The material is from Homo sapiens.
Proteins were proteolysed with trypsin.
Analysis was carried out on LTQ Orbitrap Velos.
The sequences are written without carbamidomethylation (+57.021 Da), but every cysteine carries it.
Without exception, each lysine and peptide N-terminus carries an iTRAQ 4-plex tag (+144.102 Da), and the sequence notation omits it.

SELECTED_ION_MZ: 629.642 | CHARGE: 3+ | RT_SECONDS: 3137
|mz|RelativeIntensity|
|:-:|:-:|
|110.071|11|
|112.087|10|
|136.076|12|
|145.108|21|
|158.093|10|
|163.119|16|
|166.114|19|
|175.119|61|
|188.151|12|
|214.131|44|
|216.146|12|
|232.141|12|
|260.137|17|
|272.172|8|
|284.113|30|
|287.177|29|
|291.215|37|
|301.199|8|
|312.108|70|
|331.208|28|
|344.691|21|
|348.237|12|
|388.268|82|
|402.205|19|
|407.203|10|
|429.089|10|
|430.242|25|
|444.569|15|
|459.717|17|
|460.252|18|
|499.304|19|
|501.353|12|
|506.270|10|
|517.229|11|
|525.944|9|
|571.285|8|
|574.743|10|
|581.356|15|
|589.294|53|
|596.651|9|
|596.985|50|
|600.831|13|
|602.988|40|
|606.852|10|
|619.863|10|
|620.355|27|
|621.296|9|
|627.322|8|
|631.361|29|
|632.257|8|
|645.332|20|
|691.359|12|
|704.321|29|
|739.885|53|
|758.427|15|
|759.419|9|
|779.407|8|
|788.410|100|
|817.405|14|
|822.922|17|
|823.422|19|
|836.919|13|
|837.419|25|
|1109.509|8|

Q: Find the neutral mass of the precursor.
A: 1885.904 Da. Working: subtract the proton mass 1.00728 from the m/z, then multiply by 3.

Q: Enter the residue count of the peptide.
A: Length: 13 residues.

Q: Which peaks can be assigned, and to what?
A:
175.119: y1
331.208: y3
460.252: y4
589.294: y5
704.321: y6
817.405: y7
1109.509: y9
691.359: y10++
739.885: y11++
788.410: y12++
525.944: y12+++
312.108: b1
158.093: y1-NH3
571.285: y5-H2O
779.407: y12-H2O++
600.831: b8-H3PO4++
284.113: a1
596.985: parent-H3PO4+++
499.304: int. PKE
759.419: int. PPKEY
112.087: immonium R-NH3
136.076: immonium Y
145.108: intact tag

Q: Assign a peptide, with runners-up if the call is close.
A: S(+79.97)PPKEYIDEEGVR, probability 0.99